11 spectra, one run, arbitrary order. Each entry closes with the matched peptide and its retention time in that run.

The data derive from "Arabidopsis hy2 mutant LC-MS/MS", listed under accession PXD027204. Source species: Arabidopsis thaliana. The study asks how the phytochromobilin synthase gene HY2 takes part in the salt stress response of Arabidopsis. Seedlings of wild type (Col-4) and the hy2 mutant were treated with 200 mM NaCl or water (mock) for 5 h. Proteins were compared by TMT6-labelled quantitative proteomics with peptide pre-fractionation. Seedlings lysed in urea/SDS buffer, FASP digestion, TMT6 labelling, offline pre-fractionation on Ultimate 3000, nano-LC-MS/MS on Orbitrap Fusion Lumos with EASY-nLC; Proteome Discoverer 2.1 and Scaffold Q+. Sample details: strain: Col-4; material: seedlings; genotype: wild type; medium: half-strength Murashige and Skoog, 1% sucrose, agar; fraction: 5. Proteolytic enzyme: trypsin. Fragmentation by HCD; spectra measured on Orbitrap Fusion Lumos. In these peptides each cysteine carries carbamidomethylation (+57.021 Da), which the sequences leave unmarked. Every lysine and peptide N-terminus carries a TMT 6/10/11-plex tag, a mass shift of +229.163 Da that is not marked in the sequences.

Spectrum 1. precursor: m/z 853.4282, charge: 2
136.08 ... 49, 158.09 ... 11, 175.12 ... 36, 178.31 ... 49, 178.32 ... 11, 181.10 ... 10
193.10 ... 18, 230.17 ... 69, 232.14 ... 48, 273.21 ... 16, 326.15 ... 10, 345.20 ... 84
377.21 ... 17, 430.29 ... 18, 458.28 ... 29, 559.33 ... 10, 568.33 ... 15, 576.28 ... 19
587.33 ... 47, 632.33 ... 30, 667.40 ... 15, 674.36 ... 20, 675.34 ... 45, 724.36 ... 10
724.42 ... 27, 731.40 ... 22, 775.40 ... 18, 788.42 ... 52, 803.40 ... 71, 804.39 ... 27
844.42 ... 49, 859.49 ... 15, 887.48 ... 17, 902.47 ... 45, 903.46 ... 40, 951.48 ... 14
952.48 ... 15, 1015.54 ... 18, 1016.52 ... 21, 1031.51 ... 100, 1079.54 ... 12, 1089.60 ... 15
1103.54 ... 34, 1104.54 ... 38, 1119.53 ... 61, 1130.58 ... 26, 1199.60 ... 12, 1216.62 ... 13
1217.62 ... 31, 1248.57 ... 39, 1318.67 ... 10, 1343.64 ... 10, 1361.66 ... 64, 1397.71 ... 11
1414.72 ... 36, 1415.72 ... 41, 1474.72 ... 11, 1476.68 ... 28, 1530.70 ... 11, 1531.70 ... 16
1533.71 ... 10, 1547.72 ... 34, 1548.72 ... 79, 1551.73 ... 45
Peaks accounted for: 175.12 -> y(1)+; 232.14 -> y(2)+; 576.28 -> y(5)+; 675.34 -> y(6)+; 804.39 -> y(7)+; 903.46 -> y(8)+; 1119.53 -> y(10)+; 1248.57 -> y(11)+; 1361.66 -> y(12)+; 345.20 -> b(1)+; 458.28 -> b(2)+; 587.33 -> b(3)+; 674.36 -> b(4)+; 803.40 -> b(5)+; 902.47 -> b(6)+; 1031.51 -> b(7)+; 1130.58 -> b(8)+; 1217.62 -> b(9)+; 1474.72 -> b(11)+; 158.09 -> y(1)-NH3+; 1343.64 -> y(12)-H2O+; 1199.60 -> b(9)-H2O+; 430.29 -> a(2)+; 559.33 -> a(3)+; 775.40 -> a(5)+; 844.42 -> p-H2O++; 230.17 -> cleaved tag
Top candidate: DIESEVEVSQEGR
Confidence in the match: 99%
tR = 49.3 min

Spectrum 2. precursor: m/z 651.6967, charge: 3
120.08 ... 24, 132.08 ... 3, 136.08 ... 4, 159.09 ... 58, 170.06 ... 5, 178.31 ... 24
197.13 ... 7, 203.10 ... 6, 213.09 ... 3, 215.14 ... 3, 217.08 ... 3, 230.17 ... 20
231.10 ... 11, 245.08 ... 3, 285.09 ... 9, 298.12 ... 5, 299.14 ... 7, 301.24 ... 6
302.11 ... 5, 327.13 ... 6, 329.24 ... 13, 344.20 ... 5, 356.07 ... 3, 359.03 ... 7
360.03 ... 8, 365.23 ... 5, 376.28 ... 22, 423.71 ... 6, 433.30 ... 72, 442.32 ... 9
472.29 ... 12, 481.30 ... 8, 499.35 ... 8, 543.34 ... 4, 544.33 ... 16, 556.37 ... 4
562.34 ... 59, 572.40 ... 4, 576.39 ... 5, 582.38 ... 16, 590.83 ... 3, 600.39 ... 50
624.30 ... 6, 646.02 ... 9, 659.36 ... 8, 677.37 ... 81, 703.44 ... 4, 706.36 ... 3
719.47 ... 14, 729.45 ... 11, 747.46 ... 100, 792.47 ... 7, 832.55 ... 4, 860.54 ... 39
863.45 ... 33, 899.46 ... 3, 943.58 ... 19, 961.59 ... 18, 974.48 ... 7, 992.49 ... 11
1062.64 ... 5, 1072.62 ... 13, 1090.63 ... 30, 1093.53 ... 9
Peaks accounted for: 376.28 -> y(1)+; 433.30 -> y(2)+; 562.34 -> y(3)+; 677.37 -> y(4)+; 863.45 -> y(5)+; 992.49 -> y(6)+; 1093.53 -> y(7)+; 329.24 -> b(1)+; 442.32 -> b(2)+; 499.35 -> b(3)+; 600.39 -> b(4)+; 747.46 -> b(5)+; 860.54 -> b(6)+; 961.59 -> b(7)+; 1090.63 -> b(8)+; 544.33 -> y(3)-H2O+; 659.36 -> y(4)-H2O+; 423.71 -> y(5)-NH3++; 974.48 -> y(6)-H2O+; 582.38 -> b(4)-H2O+; 729.45 -> b(5)-H2O+; 943.58 -> b(7)-H2O+; 1072.62 -> b(8)-H2O+; 301.24 -> a(1)+; 572.40 -> a(4)+; 719.47 -> a(5)+; 832.55 -> a(6)+; 1062.64 -> a(8)+; 646.02 -> p-NH3+++; 197.13 -> int(IT-H2O); 203.10 -> int(TE-CO); 213.09 -> int(TE-H2O); 215.14 -> int(IT); 217.08 -> int(DE-CO); 231.10 -> int(TE); 245.08 -> int(DE); 302.11 -> int(WD); 120.08 -> imm F; 159.09 -> imm W; 230.17 -> cleaved tag
Top candidate: VLGTFITEWDEGK
Confidence in the match: 99%
tR = 106.8 min

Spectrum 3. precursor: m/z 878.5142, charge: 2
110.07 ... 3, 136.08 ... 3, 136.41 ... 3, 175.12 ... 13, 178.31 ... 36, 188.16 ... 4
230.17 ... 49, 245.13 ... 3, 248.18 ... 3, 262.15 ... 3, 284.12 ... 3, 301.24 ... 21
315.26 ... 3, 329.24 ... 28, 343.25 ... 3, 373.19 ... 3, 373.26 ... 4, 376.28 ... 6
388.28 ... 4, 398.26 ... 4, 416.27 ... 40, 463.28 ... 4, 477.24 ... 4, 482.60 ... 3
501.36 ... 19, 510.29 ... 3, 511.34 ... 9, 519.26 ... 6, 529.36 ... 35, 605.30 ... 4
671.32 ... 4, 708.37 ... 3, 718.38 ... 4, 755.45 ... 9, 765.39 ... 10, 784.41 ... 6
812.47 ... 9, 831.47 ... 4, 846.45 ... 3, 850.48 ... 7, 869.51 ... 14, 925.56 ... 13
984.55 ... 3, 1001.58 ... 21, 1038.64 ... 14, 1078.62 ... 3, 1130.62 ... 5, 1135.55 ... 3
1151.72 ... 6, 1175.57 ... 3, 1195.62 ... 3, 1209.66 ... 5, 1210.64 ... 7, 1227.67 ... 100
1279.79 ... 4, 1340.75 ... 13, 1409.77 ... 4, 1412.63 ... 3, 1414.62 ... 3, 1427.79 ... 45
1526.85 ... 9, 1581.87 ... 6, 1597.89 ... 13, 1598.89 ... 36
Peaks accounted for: 175.12 -> y(1)+; 262.15 -> y(2)+; 477.24 -> y(4)+; 605.30 -> y(5)+; 718.38 -> y(6)+; 831.47 -> y(7)+; 1001.58 -> y(9)+; 1130.62 -> y(10)+; 1227.67 -> y(11)+; 1340.75 -> y(12)+; 1427.79 -> y(13)+; 329.24 -> b(1)+; 416.27 -> b(2)+; 529.36 -> b(3)+; 755.45 -> b(5)+; 812.47 -> b(6)+; 925.56 -> b(7)+; 1038.64 -> b(8)+; 1151.72 -> b(9)+; 1279.79 -> b(10)+; 245.13 -> y(2)-NH3+; 373.19 -> y(3)-NH3+; 984.55 -> y(9)-NH3+; 1209.66 -> y(11)-H2O+; 1210.64 -> y(11)-NH3+; 1409.77 -> y(13)-H2O+; 398.26 -> b(2)-H2O+; 511.34 -> b(3)-H2O+; 301.24 -> a(1)+; 388.28 -> a(2)+; 501.36 -> a(3)+; 869.51 -> p-H2O++; 284.12 -> int(PEG); 510.29 -> int(PEGLL); 230.17 -> cleaved tag
Top candidate: VSLPEGLLLQSQSR
Confidence in the match: 99%
tR = 88.9 min

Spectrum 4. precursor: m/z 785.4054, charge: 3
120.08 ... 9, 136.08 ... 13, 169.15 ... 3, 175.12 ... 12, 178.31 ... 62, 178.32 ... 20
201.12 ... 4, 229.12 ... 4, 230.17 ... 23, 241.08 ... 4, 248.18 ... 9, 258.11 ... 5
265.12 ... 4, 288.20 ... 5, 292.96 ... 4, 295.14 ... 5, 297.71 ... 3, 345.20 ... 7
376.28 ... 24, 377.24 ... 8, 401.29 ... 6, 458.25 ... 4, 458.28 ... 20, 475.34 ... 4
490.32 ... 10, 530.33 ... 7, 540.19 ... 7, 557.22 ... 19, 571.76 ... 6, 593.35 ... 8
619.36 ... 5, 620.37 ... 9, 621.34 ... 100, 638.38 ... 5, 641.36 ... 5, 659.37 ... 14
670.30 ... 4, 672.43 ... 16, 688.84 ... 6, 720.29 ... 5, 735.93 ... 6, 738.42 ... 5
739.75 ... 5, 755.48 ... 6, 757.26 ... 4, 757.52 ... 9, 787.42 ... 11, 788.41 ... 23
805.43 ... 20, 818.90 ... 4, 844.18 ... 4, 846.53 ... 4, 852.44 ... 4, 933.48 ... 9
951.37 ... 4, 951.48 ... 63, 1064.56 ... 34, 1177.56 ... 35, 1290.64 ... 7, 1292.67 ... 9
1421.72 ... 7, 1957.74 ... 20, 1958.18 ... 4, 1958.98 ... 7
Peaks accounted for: 175.12 -> y(1)+; 288.20 -> y(2)+; 401.29 -> y(3)+; 530.33 -> y(4)+; 659.37 -> y(5)+; 788.41 -> y(6)+; 951.48 -> y(7)+; 1064.56 -> y(8)+; 1292.67 -> y(10)+; 1421.72 -> y(11)+; 818.90 -> y(13)++; 345.20 -> b(1)+; 458.28 -> b(2)+; 621.34 -> b(3)+; 805.43 -> b(5)+; 933.48 -> b(6)+; 1177.56 -> b(8)+; 1290.64 -> b(9)+; 641.36 -> y(5)-H2O+; 787.42 -> b(5)-H2O+; 593.35 -> a(3)+; 201.12 -> int(DL-CO); 229.12 -> int(DL); 258.11 -> int(QE); 557.22 -> int(PSQED); 670.30 -> int(PSQEDL); 136.08 -> imm Y; 230.17 -> cleaved tag
Top candidate: DLYPSQEDLLYEEELLR
Confidence in the match: 99%
tR = 98.2 min

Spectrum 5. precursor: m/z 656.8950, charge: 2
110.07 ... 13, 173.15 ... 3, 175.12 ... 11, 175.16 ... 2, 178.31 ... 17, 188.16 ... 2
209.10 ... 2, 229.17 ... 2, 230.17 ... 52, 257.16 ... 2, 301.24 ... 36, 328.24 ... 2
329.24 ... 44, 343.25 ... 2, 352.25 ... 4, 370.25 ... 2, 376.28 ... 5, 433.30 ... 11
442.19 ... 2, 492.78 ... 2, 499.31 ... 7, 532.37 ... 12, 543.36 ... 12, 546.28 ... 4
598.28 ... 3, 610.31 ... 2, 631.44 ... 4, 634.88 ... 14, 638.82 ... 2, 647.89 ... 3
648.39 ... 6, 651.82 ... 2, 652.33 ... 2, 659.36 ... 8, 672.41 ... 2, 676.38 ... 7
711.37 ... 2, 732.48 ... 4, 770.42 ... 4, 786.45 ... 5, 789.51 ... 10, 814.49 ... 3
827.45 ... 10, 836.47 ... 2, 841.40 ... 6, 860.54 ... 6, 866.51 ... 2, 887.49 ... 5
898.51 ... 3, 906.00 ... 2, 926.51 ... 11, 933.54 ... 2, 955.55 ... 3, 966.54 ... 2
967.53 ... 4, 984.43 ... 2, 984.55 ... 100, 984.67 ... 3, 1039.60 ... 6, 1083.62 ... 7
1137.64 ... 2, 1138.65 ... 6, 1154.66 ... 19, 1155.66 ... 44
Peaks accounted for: 175.12 -> y(1)+; 543.36 -> y(5)+; 672.41 -> y(6)+; 786.45 -> y(7)+; 887.49 -> y(8)+; 984.55 -> y(9)+; 492.78 -> y(9)++; 329.24 -> b(1)+; 770.42 -> b(5)+; 827.45 -> b(6)+; 926.51 -> b(7)+; 1039.60 -> b(8)+; 257.16 -> y(2)-NH3+; 370.25 -> y(3)-NH3+; 966.54 -> y(9)-H2O+; 967.53 -> y(9)-NH3+; 301.24 -> a(1)+; 898.51 -> a(7)+; 647.89 -> p-H2O++; 648.39 -> p-NH3++; 442.19 -> int(PTNE); 598.28 -> int(PTNEGV); 230.17 -> cleaved tag
Top candidate: VPTNEGVLVR
Confidence in the match: 99%
tR = 48.2 min

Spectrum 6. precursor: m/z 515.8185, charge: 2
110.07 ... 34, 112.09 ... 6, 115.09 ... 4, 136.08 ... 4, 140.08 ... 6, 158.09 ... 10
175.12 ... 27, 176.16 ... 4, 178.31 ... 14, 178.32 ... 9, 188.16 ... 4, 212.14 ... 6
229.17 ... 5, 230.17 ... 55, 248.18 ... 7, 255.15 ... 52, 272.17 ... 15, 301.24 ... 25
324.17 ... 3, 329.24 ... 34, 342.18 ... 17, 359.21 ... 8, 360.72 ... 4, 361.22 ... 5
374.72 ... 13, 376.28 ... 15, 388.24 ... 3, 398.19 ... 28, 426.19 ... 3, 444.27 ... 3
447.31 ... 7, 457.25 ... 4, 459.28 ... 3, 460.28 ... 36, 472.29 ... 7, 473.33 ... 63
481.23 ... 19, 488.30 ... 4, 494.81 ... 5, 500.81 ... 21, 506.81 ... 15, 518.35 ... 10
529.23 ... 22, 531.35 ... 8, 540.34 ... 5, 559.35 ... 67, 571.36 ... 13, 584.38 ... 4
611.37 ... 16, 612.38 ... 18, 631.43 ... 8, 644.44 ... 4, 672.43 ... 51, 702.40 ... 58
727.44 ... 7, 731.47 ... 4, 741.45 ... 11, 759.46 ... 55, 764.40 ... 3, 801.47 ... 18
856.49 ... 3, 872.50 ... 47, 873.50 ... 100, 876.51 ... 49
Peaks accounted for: 175.12 -> y(1)+; 272.17 -> y(2)+; 359.21 -> y(3)+; 472.29 -> y(4)+; 571.36 -> y(5)+; 702.40 -> y(6)+; 329.24 -> b(1)+; 460.28 -> b(2)+; 559.35 -> b(3)+; 672.43 -> b(4)+; 759.46 -> b(5)+; 158.09 -> y(1)-NH3+; 255.15 -> y(2)-NH3+; 342.18 -> y(3)-NH3+; 741.45 -> b(5)-H2O+; 301.24 -> a(1)+; 531.35 -> a(3)+; 644.44 -> a(4)+; 731.47 -> a(5)+; 506.81 -> p-H2O++; 112.09 -> imm R-NH3; 230.17 -> cleaved tag
Top candidate: VMVISPR
Confidence in the match: 99%
Probable co-eluting peptide: GPVGAHYLAAK/3 at m/z 514.65, with 376.28 -> y(1)+; 447.31 -> y(2)+; 518.35 -> y(3)+; 540.34 -> b(4)+; 611.37 -> b(5)+; 631.43 -> y(4)+
tR = 44.4 min

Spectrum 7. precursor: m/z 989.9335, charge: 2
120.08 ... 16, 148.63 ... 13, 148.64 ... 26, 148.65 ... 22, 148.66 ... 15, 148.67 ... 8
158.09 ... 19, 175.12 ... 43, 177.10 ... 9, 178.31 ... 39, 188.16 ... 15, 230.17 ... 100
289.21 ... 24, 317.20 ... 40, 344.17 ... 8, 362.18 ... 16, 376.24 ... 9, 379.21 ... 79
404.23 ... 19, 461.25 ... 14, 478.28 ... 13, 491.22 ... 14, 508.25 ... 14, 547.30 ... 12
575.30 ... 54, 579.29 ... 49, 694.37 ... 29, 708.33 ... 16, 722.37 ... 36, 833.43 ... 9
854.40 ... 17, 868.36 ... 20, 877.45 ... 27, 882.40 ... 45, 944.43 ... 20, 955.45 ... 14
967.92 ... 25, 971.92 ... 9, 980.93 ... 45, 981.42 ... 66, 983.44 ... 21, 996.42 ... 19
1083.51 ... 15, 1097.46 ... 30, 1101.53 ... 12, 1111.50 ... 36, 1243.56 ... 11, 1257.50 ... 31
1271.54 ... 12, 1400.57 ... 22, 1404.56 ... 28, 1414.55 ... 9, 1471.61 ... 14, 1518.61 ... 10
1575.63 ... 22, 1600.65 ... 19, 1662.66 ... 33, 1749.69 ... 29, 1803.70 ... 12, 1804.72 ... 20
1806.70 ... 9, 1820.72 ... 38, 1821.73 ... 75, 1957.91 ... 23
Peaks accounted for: 175.12 -> y(1)+; 379.21 -> y(3)+; 508.25 -> y(4)+; 579.29 -> y(5)+; 708.33 -> y(6)+; 868.36 -> y(7)+; 996.42 -> y(8)+; 1097.46 -> y(9)+; 1257.50 -> y(10)+; 1404.56 -> y(11)+; 1518.61 -> y(12)+; 1575.63 -> y(13)+; 1662.66 -> y(14)+; 317.20 -> b(1)+; 404.23 -> b(2)+; 461.25 -> b(3)+; 575.30 -> b(4)+; 722.37 -> b(5)+; 882.40 -> b(6)+; 983.44 -> b(7)+; 1111.50 -> b(8)+; 1271.54 -> b(9)+; 1400.57 -> b(10)+; 1471.61 -> b(11)+; 1600.65 -> b(12)+; 158.09 -> y(1)-NH3+; 362.18 -> y(3)-NH3+; 491.22 -> y(4)-NH3+; 289.21 -> a(1)+; 376.24 -> a(2)+; 547.30 -> a(4)+; 694.37 -> a(5)+; 854.40 -> a(6)+; 955.45 -> a(7)+; 1083.51 -> a(8)+; 980.93 -> p-H2O++; 981.42 -> p-NH3++; 120.08 -> imm F; 230.17 -> cleaved tag
Top candidate: SSGNFCTQCEAEGFR
Confidence in the match: 99%
tR = 48.1 min

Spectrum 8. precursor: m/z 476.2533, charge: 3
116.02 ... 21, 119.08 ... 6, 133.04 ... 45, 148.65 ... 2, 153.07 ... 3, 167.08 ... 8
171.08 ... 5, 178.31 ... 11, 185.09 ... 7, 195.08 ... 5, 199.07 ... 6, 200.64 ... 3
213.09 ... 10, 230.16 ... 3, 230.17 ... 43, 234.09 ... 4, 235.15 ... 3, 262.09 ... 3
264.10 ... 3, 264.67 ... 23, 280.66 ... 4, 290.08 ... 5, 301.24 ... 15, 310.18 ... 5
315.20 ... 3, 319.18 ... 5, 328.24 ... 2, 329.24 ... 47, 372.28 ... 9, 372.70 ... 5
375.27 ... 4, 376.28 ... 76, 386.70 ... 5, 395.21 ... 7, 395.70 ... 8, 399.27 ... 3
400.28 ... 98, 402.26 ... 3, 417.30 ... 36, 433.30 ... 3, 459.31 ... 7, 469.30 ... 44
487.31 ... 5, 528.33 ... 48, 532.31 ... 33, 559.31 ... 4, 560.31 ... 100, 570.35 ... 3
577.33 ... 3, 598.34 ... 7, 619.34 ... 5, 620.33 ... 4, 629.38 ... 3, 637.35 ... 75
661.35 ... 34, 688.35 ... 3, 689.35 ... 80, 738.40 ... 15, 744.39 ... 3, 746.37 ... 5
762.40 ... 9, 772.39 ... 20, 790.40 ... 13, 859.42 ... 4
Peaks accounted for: 376.28 -> y(1)+; 637.35 -> y(3)+; 319.18 -> y(3)++; 738.40 -> y(4)+; 329.24 -> b(1)+; 400.28 -> b(2)+; 560.31 -> b(3)+; 689.35 -> b(4)+; 790.40 -> b(5)+; 459.31 -> y(2)-H2O+; 230.16 -> y(2)-H2O++; 619.34 -> y(3)-H2O+; 620.33 -> y(3)-NH3+; 310.18 -> y(3)-H2O++; 772.39 -> b(5)-H2O+; 301.24 -> a(1)+; 372.28 -> a(2)+; 532.31 -> a(3)+; 661.35 -> a(4)+; 762.40 -> a(5)+; 234.09 -> int(TC-CO); 262.09 -> int(TC); 290.08 -> int(CE); 133.04 -> imm C(cam); 230.17 -> cleaved tag
Top candidate: VACETCTK
Confidence in the match: 99%
tR = 23.9 min

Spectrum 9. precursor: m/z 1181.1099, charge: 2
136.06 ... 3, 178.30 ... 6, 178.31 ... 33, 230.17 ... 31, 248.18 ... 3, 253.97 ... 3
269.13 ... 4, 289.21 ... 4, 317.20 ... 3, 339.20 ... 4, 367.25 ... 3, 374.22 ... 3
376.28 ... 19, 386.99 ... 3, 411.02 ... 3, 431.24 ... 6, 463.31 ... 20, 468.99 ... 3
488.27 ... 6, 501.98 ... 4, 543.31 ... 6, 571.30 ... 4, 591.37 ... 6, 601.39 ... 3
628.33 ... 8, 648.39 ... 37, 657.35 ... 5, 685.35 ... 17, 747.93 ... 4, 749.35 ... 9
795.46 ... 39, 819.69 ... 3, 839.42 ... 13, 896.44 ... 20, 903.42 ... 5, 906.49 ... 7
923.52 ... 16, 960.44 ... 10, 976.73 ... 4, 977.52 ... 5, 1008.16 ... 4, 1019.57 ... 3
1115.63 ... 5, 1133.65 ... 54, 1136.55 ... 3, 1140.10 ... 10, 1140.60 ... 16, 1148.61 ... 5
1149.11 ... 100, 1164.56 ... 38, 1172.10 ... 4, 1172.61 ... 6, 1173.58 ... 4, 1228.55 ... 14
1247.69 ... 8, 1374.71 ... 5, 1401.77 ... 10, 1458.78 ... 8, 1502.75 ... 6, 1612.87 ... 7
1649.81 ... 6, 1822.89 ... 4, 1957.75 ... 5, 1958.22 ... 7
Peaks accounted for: 376.28 -> y(1)+; 463.31 -> y(2)+; 591.37 -> y(3)+; 648.39 -> y(4)+; 795.46 -> y(5)+; 923.52 -> y(6)+; 1133.65 -> y(8)+; 1247.69 -> y(9)+; 1401.77 -> y(11)+; 1458.78 -> y(12)+; 1612.87 -> y(14)+; 317.20 -> b(1)+; 374.22 -> b(2)+; 431.24 -> b(3)+; 488.27 -> b(4)+; 749.35 -> b(7)+; 903.42 -> b(9)+; 960.44 -> b(10)+; 1228.55 -> b(13)+; 906.49 -> y(6)-NH3+; 1019.57 -> y(7)-NH3+; 1115.63 -> y(8)-H2O+; 571.30 -> b(5)-CH4SO+; 628.33 -> b(6)-CH4SO+; 685.35 -> b(7)-CH4SO+; 839.42 -> b(9)-CH4SO+; 896.44 -> b(10)-CH4SO+; 1164.56 -> b(13)-CH4SO+; 1502.75 -> b(16)-CH4SO+; 289.21 -> a(1)+; 1149.11 -> p-CH4SO++; 1172.10 -> p-H2O++; 269.13 -> int(PGN); 339.20 -> int(PLQ); 230.17 -> cleaved tag; 1172.61 -> p-H2O++ M+1
Top candidate: SGGGM[+15.9949]GGPGGPGNPLQFGQSK
Confidence in the match: 99%
tR = 60.6 min

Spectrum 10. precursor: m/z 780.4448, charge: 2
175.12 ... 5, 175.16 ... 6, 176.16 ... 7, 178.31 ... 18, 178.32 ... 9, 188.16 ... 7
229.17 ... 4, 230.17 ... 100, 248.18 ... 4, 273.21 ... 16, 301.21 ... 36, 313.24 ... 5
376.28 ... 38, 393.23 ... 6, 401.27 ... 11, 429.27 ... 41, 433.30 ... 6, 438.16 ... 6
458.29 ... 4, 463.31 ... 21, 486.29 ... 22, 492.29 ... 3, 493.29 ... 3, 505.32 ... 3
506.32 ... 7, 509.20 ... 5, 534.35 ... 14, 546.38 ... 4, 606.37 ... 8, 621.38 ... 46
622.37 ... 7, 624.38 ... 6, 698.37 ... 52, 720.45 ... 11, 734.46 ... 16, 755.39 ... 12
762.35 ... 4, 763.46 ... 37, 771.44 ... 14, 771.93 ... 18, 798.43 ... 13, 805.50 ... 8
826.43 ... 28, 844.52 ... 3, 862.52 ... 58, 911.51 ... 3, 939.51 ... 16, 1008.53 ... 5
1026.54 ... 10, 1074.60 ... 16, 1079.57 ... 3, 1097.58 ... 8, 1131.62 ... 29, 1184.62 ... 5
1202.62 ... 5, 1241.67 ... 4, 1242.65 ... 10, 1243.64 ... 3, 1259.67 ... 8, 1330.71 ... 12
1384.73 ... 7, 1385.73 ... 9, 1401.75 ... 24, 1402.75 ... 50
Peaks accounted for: 376.28 -> y(1)+; 463.31 -> y(2)+; 534.35 -> y(3)+; 621.38 -> y(4)+; 734.46 -> y(5)+; 805.50 -> y(6)+; 862.52 -> y(7)+; 1074.60 -> y(9)+; 1131.62 -> y(10)+; 1259.67 -> y(11)+; 301.21 -> b(1)+; 429.27 -> b(2)+; 486.29 -> b(3)+; 698.37 -> b(5)+; 755.39 -> b(6)+; 826.43 -> b(7)+; 939.51 -> b(8)+; 1026.54 -> b(9)+; 1097.58 -> b(10)+; 1184.62 -> b(11)+; 844.52 -> y(7)-H2O+; 1241.67 -> y(11)-H2O+; 1242.65 -> y(11)-NH3+; 1008.53 -> b(9)-H2O+; 1079.57 -> b(10)-H2O+; 273.21 -> a(1)+; 401.27 -> a(2)+; 458.29 -> a(3)+; 798.43 -> a(7)+; 911.51 -> a(8)+; 771.44 -> p-H2O++; 771.93 -> p-NH3++; 230.17 -> cleaved tag
Top candidate: AQGPDGAISASK
Confidence in the match: 99%
tR = 33.0 min

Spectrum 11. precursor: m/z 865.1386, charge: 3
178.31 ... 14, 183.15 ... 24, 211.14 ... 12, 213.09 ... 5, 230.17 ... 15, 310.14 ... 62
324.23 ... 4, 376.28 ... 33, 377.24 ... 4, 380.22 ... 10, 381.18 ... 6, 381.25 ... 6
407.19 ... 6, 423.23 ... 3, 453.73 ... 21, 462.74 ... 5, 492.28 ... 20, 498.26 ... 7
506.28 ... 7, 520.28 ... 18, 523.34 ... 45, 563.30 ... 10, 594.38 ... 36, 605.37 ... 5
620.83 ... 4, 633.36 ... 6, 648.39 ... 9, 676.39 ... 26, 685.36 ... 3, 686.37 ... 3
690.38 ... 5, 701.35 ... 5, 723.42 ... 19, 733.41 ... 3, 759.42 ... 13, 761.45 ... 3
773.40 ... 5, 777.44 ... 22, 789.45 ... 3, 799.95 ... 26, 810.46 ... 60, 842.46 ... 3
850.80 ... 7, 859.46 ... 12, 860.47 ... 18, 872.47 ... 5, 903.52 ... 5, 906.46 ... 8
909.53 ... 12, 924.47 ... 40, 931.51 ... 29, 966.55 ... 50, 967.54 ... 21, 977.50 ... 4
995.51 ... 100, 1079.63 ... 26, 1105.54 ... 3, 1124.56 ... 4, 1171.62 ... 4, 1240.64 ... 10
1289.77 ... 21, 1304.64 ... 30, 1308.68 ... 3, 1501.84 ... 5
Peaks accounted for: 376.28 -> y(1)+; 523.34 -> y(2)+; 594.38 -> y(3)+; 723.42 -> y(4)+; 810.46 -> y(5)+; 909.53 -> y(6)+; 966.55 -> y(7)+; 1079.63 -> y(8)+; 1289.77 -> y(10)+; 1501.84 -> y(12)+; 799.95 -> y(13)++; 377.24 -> b(1)+; 506.28 -> b(2)+; 563.30 -> b(3)+; 676.39 -> b(4)+; 777.44 -> b(5)+; 924.47 -> b(6)+; 995.51 -> b(7)+; 1304.64 -> b(10)+; 759.42 -> b(5)-H2O+; 860.47 -> b(6)-CH4SO+; 906.46 -> b(6)-H2O+; 931.51 -> b(7)-CH4SO+; 977.50 -> b(7)-H2O+; 1240.64 -> b(10)-CH4SO+; 648.39 -> a(4)+; 859.46 -> p-NH3+++; 183.15 -> int(PI-CO); 211.14 -> int(PI); 213.09 -> int(PD); 310.14 -> int(PPD); 324.23 -> int(PIL); 381.18 -> int(APPD); 381.25 -> int(PILG); 407.19 -> int(PPDP); 423.23 -> int(PDPI); 520.28 -> int(PPDPI); 633.36 -> int(PPDPIL); 230.17 -> cleaved tag
Top candidate: FEGITM[+15.9949]APPDPILGVSEAFK
Confidence in the match: 99%
tR = 103.0 min